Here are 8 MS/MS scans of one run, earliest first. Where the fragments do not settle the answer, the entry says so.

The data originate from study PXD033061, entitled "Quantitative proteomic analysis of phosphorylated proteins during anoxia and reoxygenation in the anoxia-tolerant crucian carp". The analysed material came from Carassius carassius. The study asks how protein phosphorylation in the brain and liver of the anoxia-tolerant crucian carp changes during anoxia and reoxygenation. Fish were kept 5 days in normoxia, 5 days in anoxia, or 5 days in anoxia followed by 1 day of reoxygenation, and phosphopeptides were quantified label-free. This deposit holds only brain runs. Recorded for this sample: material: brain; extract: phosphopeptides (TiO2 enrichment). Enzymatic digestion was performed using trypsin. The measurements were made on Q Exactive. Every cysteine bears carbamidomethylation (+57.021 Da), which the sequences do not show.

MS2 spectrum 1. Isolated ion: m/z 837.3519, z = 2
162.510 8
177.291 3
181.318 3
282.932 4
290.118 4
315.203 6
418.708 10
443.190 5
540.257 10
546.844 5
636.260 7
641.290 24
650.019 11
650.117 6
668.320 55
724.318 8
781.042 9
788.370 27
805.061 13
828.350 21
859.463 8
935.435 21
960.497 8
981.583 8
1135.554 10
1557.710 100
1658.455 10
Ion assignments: b6 668.320, prec-98^2+ 788.370, y6 641.290, b9-98 935.435, prec-18^2+ 828.350, b5 540.257, y11^2+ 636.260, y4 443.190, b3 290.118
Candidate: TMGLHQPST[Phospho]PTHSAE
Estimated probability: 75%
Close rivals: TMGLHQPS[Phospho]TPTHSAE (confidence 25%)
Localization is not certain.
From protein: Dual specificity mitogen-activated protein kinase kinase 2 (LOC113064928, A0A6P6M742) | Protein positions: 383-397

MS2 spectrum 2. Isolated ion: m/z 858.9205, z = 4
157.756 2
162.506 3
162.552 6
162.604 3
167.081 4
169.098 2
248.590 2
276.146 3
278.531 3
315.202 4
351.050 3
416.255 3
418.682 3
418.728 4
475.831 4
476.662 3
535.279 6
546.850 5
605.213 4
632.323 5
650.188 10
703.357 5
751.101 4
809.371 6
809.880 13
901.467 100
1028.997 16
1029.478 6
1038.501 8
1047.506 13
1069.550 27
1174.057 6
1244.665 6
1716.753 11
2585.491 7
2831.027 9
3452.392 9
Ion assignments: y9 901.467, y11 1069.550, b20-17^2+ 1038.501, b12-98 1244.665, b23-17^2+ 1174.057, y11^2+ 535.279, y6 632.323, y7 703.357, y3 315.202, int PA 169.098
Candidate: LPAKHEPTTLSS[Phospho]PVHAASSTPSSPAPTATDTPAK
Estimated probability: 15%
Close rivals: LPAKHEPTTLSSPVHAASSTPSS[Phospho]PAPTATDTPAK (confidence 10%); LPAKHEPTTLSSPVHAASST[Phospho]PSSPAPTATDTPAK (confidence 10%)
Localization is not certain.

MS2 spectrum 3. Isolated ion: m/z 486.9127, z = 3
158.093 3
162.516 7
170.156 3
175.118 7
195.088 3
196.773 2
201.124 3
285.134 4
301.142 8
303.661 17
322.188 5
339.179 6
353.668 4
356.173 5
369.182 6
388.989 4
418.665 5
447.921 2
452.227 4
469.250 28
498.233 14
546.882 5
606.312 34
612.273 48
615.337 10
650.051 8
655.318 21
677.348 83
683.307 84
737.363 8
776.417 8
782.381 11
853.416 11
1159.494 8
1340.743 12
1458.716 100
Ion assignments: prec 1458.716, b6 683.307, y5 677.348, b5 612.273, y4 606.312, y3 469.250, a6 655.318, y4^2+ 303.661, b4 498.233, b8 853.416, b7 782.381, y6 776.417, y1 175.118, y5^2+ 339.179, b3 369.182, y2 322.188, int AHF 356.173, y3-17 452.227, int HF 285.134, y1-17 158.093
Candidate: RPDENAVAHFFR
Estimated probability: 99%
Close rivals: n/a
PTMs: none | Chemical formula: C65H95N21O18 | From protein: Myelin basic protein (LOC113116491, A0A6P6R4S4) | Protein positions: 60-71 | Order not fixed by the main ion series: R1-D3

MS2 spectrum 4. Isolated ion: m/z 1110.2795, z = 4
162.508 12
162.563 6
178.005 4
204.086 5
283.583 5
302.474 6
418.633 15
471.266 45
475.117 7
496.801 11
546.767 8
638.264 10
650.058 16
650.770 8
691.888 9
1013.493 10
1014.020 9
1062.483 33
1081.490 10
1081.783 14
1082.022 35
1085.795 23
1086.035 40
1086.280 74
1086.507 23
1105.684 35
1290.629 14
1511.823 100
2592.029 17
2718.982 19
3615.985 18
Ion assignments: b13 1511.823, y4 471.266, b10 1105.684, b9^2+ 496.801, y5 638.264, b12^2+ 691.888
Candidate: RRPTPATLVIYNEPSASGDDKQTTSNQTEAQSDQLS[Phospho]PAQR
Estimated probability: 60%
Close rivals: n/a

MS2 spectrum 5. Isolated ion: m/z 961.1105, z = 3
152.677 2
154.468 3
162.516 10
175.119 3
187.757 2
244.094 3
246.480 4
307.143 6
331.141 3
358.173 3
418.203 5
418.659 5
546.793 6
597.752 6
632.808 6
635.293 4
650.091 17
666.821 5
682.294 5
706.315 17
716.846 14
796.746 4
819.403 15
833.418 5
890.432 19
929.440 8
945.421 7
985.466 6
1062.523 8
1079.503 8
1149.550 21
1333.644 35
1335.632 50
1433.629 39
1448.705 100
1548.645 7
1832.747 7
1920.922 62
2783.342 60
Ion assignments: y14 1448.705, b13-98 1335.632, b13 1433.629, y13-18 1333.644, y11 1149.550, y8 890.432, y6 706.315, y7 819.403, b14-98^2+ 716.846, y19-98^2+ 929.440, b21-18^2+ 1079.503, y10 1062.523, y2 307.143, b12-98^2+ 632.808, b10^2+ 597.752, b3-18 331.141
Candidate: NFSVGRQHTS[Phospho]PAAPTTSTAALAQEACK
Estimated probability: 70%
Close rivals: NFS[Phospho]VGRQHTSPAAPTTSTAALAQEACK (confidence 15%); NFSVGRQHT[Phospho]SPAAPTTSTAALAQEACK (confidence 10%)
Localization is not certain.

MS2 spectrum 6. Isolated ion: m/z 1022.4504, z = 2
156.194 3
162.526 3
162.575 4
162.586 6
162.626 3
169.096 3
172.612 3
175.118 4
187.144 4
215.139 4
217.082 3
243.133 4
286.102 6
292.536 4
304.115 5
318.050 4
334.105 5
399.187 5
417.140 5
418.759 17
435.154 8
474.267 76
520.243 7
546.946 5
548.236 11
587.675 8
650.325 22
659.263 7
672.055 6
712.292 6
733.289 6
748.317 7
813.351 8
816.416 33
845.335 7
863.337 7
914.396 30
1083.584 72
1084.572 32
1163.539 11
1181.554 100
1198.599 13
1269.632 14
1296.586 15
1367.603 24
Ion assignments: y11 1181.554, y4 474.267, y11-98 1083.584, y8-98 816.416, y8 914.396, y13 1367.603, y12 1296.586, y13-98 1269.632, y12-98 1198.599, y11-18 1163.539, b5 548.236, y7 813.351, b4 435.154, a5 520.243, b8-18 845.335, b8 863.337, b6-18 659.263, b7 748.317, y6 712.292, int SDT-18 286.102, b4-18 417.140, int SDT 304.115, b3 334.105, int TL 215.139, int LE 243.133, y1 175.118, int TL-28 187.144, int DT 217.082, int PA 169.096
Candidate: MSDTLEADPAVTTGT[Phospho]PTTR
Estimated probability: 90%
Close rivals: MSDTLEADPAVTT[Phospho]GTPTTR (confidence 5%)
Localization is not certain.
PTMs: phosphorylation on T15 | Chemical formula: C80H135N22O36PS | From protein: small monomeric GTPase (LOC113069853, A0A6P6MQJ2) | Protein positions: 191-209 | Order not fixed by the main ion series: M1-D3, P9-V11, G14-T15, P16-T18

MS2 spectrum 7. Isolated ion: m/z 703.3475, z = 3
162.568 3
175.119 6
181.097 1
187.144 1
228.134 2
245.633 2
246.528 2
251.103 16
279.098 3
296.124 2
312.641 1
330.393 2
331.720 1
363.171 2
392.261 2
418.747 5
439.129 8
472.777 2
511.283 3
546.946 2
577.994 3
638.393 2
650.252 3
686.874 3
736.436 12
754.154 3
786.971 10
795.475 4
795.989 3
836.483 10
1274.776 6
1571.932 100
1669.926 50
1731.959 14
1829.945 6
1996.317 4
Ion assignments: y14-98 1571.932, y14 1669.926, a2 251.103, y15-98 1731.959, y6 736.436, b3 439.129, y15 1829.945, y1 175.119, y11-98 1274.776, y11^2+ 686.874, b2 279.098
Candidate: DYCPTVTVLRS[Phospho]PITIHR
Estimated probability: 75%
Close rivals: DYCPTVT[Phospho]VLRSPITIHR (confidence 10%)
Localization is not certain.

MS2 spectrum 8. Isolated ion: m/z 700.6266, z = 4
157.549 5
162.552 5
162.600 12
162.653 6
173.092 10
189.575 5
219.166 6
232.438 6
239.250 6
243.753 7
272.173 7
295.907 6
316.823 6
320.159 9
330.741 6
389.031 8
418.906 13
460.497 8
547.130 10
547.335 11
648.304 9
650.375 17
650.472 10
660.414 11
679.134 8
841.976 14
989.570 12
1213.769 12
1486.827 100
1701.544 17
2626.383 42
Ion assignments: y13 1486.827, y15^2+ 841.976, y8 989.570, y5 660.414, y4 547.335, b2 173.092, b3 320.159, y2 272.173
Candidate: TAFFGEDVHIPVPALDTTEVLFKPR
Estimated probability: 90%
Close rivals: n/a
PTMs: none | Chemical formula: C131H199N31O37 | From protein: Uncharacterized protein LOC113119854 (LOC113119854, A0A6P6RIP5) | Protein positions: 29-53 | Order not fixed by the main ion series: T1-A2, F4-I10, P11-V12, P13-T17, T18-V20, F22-K23, P24-R25